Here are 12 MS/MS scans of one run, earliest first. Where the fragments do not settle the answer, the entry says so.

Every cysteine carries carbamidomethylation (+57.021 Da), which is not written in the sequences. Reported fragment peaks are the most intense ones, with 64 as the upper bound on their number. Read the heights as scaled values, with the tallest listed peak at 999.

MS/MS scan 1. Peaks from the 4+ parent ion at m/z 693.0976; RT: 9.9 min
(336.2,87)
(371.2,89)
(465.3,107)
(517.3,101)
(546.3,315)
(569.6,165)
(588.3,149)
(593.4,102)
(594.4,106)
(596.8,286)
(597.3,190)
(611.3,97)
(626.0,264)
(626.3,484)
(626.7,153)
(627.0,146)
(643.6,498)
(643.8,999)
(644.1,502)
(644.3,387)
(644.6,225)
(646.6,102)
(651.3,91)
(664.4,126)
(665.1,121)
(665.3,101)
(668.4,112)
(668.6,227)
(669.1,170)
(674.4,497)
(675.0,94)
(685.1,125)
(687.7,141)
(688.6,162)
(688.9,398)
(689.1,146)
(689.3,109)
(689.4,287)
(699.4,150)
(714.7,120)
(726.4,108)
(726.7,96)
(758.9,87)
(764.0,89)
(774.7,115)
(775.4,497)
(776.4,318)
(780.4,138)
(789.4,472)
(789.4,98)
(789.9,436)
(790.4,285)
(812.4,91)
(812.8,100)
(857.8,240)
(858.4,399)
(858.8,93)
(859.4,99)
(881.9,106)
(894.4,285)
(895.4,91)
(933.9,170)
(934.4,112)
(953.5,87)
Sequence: VVHEKADDLGKGGNEESTKTGNAGSRL
Posterior probability: 99%
Chemical formula: C113H189N37O44 | Precursor neutral mass: 2768.361 Da
What each peak is: 336.2 -> b3, 465.3 -> b4, 546.3 -> y11(2+), 593.4 -> b5, 596.8 -> b11(2+), 626.3 -> y19(3+), 664.4 -> b6, 674.4 -> y7, 688.9 -> precursor-18(4+), 775.4 -> y8, 776.4 -> y8 isotope, 789.4 -> y16(2+), 881.9 -> y18(2+), 894.4 -> b8, 895.4 -> b8 isotope, 933.9 -> b18(2+)

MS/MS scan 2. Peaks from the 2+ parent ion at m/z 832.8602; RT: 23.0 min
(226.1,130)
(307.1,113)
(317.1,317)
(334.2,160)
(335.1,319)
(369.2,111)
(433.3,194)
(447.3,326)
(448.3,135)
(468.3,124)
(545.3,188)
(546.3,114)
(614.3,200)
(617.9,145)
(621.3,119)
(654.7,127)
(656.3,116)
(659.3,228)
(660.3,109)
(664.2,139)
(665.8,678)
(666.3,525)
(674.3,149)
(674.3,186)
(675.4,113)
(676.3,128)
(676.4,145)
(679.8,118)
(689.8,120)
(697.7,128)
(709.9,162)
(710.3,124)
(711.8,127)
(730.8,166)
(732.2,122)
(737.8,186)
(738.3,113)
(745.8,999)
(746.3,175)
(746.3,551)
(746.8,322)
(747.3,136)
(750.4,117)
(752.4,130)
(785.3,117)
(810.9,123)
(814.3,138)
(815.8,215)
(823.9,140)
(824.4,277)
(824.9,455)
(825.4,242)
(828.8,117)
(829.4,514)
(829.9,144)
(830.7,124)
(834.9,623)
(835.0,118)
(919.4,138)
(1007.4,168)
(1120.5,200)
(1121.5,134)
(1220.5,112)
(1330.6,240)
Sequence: SSCPLNSDEEVNKW
Posterior probability: 99%
Chemical formula: C69H105N19O27S | Precursor neutral mass: 1663.706 Da
What each peak is: 307.1 -> a3, 317.1 -> b3-18, 335.1 -> b3, 447.3 -> y3, 448.3 -> y3 isotope, 545.3 -> b5, 546.3 -> y4, 659.3 -> b6, 660.3 -> b6 isotope, 665.8 -> y11(2+), 675.4 -> y5, 745.8 -> y12(2+), 746.3 -> b7, 823.9 -> precursor-18(2+), 919.4 -> y7, 1120.5 -> y9, 1121.5 -> y9 isotope, 1330.6 -> y11

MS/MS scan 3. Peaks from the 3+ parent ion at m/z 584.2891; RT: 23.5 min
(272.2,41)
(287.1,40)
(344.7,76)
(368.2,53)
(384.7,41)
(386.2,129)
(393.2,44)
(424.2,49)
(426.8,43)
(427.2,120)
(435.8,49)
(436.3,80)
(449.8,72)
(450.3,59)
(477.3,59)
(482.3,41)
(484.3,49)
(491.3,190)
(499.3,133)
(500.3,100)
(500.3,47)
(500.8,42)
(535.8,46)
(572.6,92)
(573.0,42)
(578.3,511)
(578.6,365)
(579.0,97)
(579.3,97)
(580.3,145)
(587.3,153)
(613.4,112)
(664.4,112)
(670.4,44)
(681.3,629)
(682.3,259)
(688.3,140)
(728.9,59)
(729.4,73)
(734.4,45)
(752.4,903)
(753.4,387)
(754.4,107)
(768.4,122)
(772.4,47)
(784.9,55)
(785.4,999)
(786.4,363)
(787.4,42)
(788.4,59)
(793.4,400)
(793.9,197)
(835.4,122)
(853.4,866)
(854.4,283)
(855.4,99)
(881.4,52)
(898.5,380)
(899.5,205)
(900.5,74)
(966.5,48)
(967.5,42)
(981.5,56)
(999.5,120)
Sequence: KAADLNGDLTATREEF
Posterior probability: 99%
Chemical formula: C74H119N21O28 | Precursor neutral mass: 1749.845 Da
What each peak is: 368.2 -> b4-18, 386.2 -> b4, 393.2 -> b8(2+), 424.2 -> y3, 427.2 -> y7(2+), 449.8 -> b9(2+), 482.3 -> b5-17, 491.3 -> b10-18(2+), 499.3 -> b5, 535.8 -> b11(2+), 578.3 -> precursor-18(3+), 580.3 -> y4, 613.4 -> b6, 664.4 -> b13(2+), 670.4 -> b7, 681.3 -> y5, 682.3 -> y5 isotope, 728.9 -> b14(2+), 734.4 -> y6-18, 752.4 -> y6, 753.4 -> y6 isotope, 785.4 -> b8, 786.4 -> b8 isotope, 793.4 -> b15(2+), 835.4 -> y7-18, 853.4 -> y7, 854.4 -> y7 isotope, 881.4 -> b9-17, 898.5 -> b9, 899.5 -> b9 isotope, 966.5 -> y8, 981.5 -> b10-18, 999.5 -> b10

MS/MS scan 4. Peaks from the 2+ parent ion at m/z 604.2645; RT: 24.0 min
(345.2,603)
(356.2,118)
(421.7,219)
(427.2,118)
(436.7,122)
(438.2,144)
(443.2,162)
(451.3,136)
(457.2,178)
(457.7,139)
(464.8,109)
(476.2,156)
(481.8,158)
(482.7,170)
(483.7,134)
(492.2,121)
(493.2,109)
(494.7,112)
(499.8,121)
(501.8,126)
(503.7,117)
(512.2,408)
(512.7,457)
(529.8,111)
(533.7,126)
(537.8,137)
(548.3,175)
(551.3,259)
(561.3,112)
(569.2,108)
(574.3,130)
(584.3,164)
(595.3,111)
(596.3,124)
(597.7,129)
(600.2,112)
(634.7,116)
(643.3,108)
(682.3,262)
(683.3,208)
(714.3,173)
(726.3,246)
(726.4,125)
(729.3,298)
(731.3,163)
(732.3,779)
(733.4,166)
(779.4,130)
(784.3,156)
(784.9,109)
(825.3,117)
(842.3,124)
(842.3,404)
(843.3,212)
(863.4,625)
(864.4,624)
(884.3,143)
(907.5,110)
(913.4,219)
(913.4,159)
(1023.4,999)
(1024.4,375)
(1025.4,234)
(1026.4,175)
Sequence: ALCMGNHELY
Posterior probability: 99%
Chemical formula: C51H78N14O16S2 | Precursor neutral mass: 1206.514 Da
What each peak is: 345.2 -> b3, 476.2 -> b4, 512.2 -> y8(2+), 561.3 -> y4, 595.3 -> precursor-18(2+), 714.3 -> y6-18, 732.3 -> y6, 733.4 -> y6 isotope, 784.3 -> b7, 863.4 -> y7, 913.4 -> b8, 1023.4 -> y8, 1024.4 -> y8 isotope

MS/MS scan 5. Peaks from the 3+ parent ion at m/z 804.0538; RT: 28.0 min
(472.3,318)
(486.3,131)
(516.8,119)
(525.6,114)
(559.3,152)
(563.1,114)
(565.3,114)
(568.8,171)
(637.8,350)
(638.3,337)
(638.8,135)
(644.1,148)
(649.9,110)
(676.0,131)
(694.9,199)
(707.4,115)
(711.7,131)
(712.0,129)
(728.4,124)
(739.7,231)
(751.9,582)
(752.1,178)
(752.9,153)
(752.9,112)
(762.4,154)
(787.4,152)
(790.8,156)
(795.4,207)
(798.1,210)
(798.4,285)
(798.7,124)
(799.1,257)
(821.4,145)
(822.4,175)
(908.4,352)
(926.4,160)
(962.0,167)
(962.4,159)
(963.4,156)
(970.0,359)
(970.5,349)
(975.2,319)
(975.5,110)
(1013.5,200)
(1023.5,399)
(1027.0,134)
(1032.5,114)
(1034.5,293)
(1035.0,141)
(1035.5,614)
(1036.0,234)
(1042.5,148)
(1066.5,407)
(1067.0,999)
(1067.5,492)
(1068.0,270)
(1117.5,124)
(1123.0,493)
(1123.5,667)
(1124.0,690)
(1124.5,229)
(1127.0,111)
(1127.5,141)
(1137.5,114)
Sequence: SAAIESCNKALELDSNNEKGLF
Posterior probability: 99%
Chemical formula: C101H164N28O38S | Precursor neutral mass: 2409.140 Da
What each peak is: 472.3 -> b5, 516.8 -> b10(2+), 559.3 -> b6, 637.8 -> b12(2+), 707.4 -> y6, 751.9 -> b14(2+), 795.4 -> b15(2+), 798.4 -> precursor-18(3+), 821.4 -> y7, 908.4 -> y8, 926.4 -> y16(2+), 970.0 -> y17(2+), 1023.5 -> y9, 1032.5 -> b10, 1034.5 -> y18(2+), 1067.0 -> b20(2+), 1123.5 -> b21(2+)

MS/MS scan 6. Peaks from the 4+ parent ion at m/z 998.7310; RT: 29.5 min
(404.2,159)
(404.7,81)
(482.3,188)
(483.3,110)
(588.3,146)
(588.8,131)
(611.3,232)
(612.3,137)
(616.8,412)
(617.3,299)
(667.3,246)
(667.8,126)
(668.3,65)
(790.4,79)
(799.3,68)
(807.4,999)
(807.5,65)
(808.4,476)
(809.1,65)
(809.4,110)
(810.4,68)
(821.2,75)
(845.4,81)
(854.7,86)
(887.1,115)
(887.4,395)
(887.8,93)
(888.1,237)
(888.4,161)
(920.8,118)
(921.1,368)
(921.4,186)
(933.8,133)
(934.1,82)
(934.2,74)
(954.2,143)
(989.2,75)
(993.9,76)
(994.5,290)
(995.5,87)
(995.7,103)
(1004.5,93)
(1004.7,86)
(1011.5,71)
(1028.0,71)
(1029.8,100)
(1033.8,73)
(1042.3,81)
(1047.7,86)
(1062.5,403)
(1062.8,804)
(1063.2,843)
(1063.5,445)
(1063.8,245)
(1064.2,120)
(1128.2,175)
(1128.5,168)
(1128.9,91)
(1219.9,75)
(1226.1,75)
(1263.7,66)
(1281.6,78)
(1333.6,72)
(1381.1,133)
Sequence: LRSVGDGETVEFDVVEGEKGAEAANVTGPDGVPVEGSRY
Posterior probability: 60%
Precursor neutral mass: 3990.895 Da
What each peak is: 404.2 -> y7(2+), 482.3 -> y4, 588.3 -> y11(2+), 611.3 -> y5, 616.8 -> y12(2+), 667.3 -> b7-18 or y13(2+), 790.4 -> y7-17, 807.4 -> y7, 887.4 -> b26(3+) or a9, 921.1 -> b27(3+), 994.5 -> precursor-18(4+), 1029.8 -> b31(3+), 1062.8 -> b32(3+), 1128.2 -> b34(3+), 1333.6 -> y13, 1381.1 -> b27(2+)

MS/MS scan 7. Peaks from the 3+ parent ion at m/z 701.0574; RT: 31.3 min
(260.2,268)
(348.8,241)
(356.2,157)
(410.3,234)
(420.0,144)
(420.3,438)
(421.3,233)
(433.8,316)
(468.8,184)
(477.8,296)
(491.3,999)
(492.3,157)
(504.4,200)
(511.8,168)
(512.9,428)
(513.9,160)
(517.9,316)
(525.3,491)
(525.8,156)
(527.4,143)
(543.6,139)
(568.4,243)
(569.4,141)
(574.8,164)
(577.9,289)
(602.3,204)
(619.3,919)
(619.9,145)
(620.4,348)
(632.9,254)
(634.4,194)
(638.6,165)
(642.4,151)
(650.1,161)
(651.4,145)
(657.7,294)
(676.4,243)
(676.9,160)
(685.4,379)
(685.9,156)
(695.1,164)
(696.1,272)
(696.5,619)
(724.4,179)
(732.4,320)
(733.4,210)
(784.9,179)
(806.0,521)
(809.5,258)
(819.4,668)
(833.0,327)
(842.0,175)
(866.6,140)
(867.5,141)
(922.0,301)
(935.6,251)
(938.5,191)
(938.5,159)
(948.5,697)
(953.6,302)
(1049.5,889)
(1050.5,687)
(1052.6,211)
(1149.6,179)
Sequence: LLKVNQIGSVTESIQACKL
Posterior probability: 50%
Alternatives: LLKVNQIGSVTESLQACKL [50%]
Leucine and isoleucine cannot be told apart here.
Precursor neutral mass: 2100.150 Da
What each peak is under the best match: 260.2 -> y2, 348.8 -> b6(2+), 410.3 -> y7(2+), 420.3 -> y3, 433.8 -> b8(2+), 491.3 -> y4, 492.3 -> y4 isotope, 517.9 -> b10-18(2+), 525.3 -> y9(2+), 568.4 -> b5, 574.8 -> y10(2+), 602.3 -> y5-17, 619.3 -> y5, 632.9 -> b12-18(2+), 676.4 -> b13-18(2+), 685.4 -> b13(2+), 696.5 -> b6, 732.4 -> y6, 806.0 -> b15(2+), 809.5 -> b7, 819.4 -> y7, 866.6 -> b8, 935.6 -> b9-18, 938.5 -> y17(2+), 948.5 -> y8, 953.6 -> b9, 1049.5 -> y9, 1050.5 -> y9 isotope, 1052.6 -> b10

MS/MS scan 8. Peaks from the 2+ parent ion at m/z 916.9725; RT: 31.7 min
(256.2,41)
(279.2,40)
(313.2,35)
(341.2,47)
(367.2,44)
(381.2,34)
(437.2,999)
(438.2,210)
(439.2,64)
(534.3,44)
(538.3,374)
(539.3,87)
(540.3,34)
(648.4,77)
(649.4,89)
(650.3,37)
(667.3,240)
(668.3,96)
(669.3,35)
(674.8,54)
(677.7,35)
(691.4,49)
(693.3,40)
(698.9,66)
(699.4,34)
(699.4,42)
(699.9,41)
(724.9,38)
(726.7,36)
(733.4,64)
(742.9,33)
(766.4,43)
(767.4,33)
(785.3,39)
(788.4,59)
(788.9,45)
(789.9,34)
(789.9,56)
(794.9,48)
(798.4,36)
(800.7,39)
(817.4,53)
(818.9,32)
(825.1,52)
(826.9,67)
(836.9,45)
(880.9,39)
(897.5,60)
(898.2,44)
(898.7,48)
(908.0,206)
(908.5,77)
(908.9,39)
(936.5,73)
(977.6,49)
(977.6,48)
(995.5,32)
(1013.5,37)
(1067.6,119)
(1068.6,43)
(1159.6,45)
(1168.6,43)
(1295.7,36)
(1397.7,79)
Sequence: AALQERLDGLVETPTGY
Posterior probability: 99%
Chemical formula: C80H129N21O28 | Precursor neutral mass: 1831.930 Da
What each peak is: 256.2 -> b3, 367.2 -> b4-17, 437.2 -> y4, 438.2 -> y4 isotope, 538.3 -> y5, 539.3 -> y5 isotope, 649.4 -> y6-18, 667.3 -> y6, 668.3 -> y6 isotope, 766.4 -> y7, 897.5 -> b8, 908.0 -> precursor-18(2+), 1067.6 -> b10, 1068.6 -> b10 isotope, 1295.7 -> b12

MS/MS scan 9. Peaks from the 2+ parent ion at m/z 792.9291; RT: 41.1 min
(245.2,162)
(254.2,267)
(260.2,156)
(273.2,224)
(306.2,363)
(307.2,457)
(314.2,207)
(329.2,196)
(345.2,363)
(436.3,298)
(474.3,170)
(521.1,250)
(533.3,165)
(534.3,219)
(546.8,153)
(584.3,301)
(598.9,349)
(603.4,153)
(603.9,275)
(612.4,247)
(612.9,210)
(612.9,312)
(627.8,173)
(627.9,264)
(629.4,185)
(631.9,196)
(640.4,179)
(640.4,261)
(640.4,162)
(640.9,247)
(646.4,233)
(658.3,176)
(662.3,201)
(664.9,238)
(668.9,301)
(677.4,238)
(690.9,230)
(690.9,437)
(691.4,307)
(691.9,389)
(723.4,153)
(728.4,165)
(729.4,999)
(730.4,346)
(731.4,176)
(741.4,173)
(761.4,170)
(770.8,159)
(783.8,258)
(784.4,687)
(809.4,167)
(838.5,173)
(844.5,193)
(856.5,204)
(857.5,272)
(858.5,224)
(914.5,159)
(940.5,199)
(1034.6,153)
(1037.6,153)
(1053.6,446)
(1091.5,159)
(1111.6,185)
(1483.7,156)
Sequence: LNNGAKMPILGLGTW
Posterior probability: 90%
Chemical formula: C72H117N19O19S | Precursor neutral mass: 1583.844 Da
What each peak is: 306.2 -> y2, 314.2 -> a3, 345.2 -> y3-18, 533.3 -> y5, 646.4 -> y6, 690.9 -> b14(2+), 729.4 -> b7, 730.4 -> b7 isotope, 741.4 -> y7-18, 783.8 -> precursor-18(2+), 809.4 -> b8-17, 838.5 -> y8-18, 856.5 -> y8, 1034.6 -> b10-18, 1091.5 -> b11-18

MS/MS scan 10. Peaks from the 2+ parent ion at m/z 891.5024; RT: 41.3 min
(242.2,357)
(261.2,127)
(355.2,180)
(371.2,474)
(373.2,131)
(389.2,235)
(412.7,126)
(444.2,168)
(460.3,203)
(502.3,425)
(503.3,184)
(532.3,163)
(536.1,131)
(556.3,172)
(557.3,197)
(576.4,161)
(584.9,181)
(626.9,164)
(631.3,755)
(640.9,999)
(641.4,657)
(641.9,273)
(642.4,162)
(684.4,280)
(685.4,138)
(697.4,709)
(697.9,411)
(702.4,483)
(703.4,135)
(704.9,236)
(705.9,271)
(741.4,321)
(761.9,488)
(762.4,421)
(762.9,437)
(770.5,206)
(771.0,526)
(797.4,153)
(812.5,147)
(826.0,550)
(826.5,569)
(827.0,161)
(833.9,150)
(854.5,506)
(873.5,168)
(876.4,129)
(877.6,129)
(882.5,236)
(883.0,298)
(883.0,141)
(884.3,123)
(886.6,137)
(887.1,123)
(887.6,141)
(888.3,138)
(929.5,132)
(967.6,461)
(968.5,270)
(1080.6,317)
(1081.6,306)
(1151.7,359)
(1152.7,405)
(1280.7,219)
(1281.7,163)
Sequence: LEQQNKILLAELEQL
Posterior probability: 99%
Chemical formula: C79H136N20O26 | Precursor neutral mass: 1780.990 Da
What each peak is: 242.2 -> y2-18, 371.2 -> b3, 389.2 -> y3, 502.3 -> y4, 503.3 -> y4 isotope, 576.4 -> b10(2+) or y10-18(2+), 631.3 -> y5, 640.9 -> b11(2+), 684.4 -> y6-18, 697.4 -> b12(2+) or y12-18(2+), 702.4 -> y6, 703.4 -> y6 isotope, 741.4 -> b6, 770.5 -> y13(2+), 797.4 -> y7-18, 826.0 -> b14(2+) or y14-18(2+), 854.5 -> b7, 882.5 -> precursor-18(2+), 967.6 -> b8, 968.5 -> b8 isotope, 1080.6 -> b9, 1151.7 -> b10, 1280.7 -> b11, 1281.7 -> b11 isotope

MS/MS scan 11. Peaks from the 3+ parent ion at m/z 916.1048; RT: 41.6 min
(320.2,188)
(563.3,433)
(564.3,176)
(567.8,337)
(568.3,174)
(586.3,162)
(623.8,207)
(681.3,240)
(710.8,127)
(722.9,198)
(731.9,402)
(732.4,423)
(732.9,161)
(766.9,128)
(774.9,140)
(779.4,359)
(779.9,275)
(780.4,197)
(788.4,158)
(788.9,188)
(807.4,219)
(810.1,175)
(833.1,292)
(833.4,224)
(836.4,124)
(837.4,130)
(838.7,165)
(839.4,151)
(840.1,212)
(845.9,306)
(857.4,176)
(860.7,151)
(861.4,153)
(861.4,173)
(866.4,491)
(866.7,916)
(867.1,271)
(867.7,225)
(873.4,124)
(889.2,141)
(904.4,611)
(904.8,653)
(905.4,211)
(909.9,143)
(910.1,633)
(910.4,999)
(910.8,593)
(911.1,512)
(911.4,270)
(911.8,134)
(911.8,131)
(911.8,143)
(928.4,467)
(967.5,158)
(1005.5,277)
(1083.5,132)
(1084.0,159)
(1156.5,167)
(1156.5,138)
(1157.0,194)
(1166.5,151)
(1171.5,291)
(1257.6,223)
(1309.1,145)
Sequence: AKTAFDDAIAELDTLNEDSYKDSTL
Posterior probability: 90%
Chemical formula: C118H184N28O47 | Precursor neutral mass: 2745.293 Da
What each peak is: 320.2 -> y3, 563.3 -> y5, 564.3 -> y5 isotope, 586.3 -> y10(2+), 623.8 -> b12(2+), 681.3 -> b13(2+), 722.9 -> b14-18(2+), 731.9 -> b14(2+), 779.4 -> b15-18(2+), 788.4 -> b15(2+), 807.4 -> y14(2+), 836.4 -> b16-18(2+), 909.9 -> b17(2+), 928.4 -> y8, 967.5 -> b18(2+), 1157.0 -> b21(2+), 1171.5 -> y10, 1257.6 -> b23(2+)

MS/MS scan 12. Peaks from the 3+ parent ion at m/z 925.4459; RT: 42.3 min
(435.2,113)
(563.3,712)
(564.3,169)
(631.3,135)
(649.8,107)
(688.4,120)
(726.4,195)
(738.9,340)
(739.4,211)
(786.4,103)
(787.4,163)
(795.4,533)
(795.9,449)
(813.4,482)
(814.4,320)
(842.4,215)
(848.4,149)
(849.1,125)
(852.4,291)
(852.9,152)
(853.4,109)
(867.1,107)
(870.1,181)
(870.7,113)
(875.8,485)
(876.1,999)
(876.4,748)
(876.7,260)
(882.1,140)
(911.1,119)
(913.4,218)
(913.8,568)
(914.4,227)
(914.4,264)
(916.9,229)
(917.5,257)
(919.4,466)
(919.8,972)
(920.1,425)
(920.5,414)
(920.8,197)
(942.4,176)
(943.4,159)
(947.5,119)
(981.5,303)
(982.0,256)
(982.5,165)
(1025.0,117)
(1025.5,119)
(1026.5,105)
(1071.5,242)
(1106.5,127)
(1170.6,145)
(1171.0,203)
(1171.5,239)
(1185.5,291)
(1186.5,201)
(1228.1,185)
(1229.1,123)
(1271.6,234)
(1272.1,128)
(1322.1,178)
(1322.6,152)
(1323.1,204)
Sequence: AKTAFDEAIAELDTLNEESYKDSTL
Posterior probability: 99%
Chemical formula: C120H188N28O47 | Precursor neutral mass: 2773.316 Da
What each peak is: 435.2 -> y4, 563.3 -> y5, 564.3 -> y5 isotope, 649.8 -> y11(2+), 688.4 -> b13(2+), 726.4 -> y6, 738.9 -> b14(2+), 795.4 -> b15(2+), 813.4 -> y7, 852.4 -> b16(2+), 914.4 -> y16(2+), 916.9 -> b17(2+), 919.8 -> precursor-18(3+), 942.4 -> y8, 947.5 -> b9, 981.5 -> b18(2+), 1025.0 -> b19(2+), 1071.5 -> y9, 1106.5 -> b20(2+), 1171.0 -> b21(2+), 1185.5 -> y10, 1186.5 -> y10 isotope, 1228.1 -> b22(2+), 1271.6 -> b23(2+), 1322.1 -> b24(2+)

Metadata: The sample material stems from Homo sapiens. Experimental condition: material: neural retina; clinical group: healthy (no visual impairment). For digestion, chymotrypsin was used. Acquisition was done on timsTOF Pro 2. Fragment m/z values are accurate only to about 0.5.